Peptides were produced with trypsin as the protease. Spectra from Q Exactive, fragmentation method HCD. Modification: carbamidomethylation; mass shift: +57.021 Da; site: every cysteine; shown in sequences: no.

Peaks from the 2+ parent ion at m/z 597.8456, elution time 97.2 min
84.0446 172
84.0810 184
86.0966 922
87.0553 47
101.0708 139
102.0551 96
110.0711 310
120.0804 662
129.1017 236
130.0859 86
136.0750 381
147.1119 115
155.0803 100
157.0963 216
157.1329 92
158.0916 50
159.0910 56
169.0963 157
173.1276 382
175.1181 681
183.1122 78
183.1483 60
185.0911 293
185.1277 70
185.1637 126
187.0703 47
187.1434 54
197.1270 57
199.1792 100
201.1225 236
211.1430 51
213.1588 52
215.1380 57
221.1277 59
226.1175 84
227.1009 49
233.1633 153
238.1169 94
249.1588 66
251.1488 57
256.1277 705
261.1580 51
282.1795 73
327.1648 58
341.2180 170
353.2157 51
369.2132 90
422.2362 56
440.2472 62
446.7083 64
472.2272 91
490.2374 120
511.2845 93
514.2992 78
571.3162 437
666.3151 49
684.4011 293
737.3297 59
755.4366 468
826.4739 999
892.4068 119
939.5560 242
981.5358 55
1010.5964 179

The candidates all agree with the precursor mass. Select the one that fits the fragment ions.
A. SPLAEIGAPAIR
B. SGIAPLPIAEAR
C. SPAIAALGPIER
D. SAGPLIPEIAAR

Candidate C: SPAIAALGPIER.

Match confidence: confident
Marked peaks: 84.0446 immonium E-H2O, 86.0966 immonium L/I, 102.0551 immonium E, 155.0803 internal-GP, 157.0963 a2, 157.1329 internal-AI-CO, 158.0916 y1-NH3, 169.0963 internal-PA, 175.1181 y1, 183.1483 internal-PI-CO, 185.0911 b2, 185.1277 internal-AI, 211.1430 internal-PI, 238.1169 b3-H2O, 256.1277 b3, 282.1795 internal-PAI, 341.2180 a4, 353.2157 internal-PAIA, 369.2132 b4, 422.2362 b5-H2O, 440.2472 b5, 511.2845 b6, 514.2992 y4, 571.3162 y5, 684.4011 y6, 755.4366 y7, 826.4739 y8, 939.5560 y9, 1010.5964 y10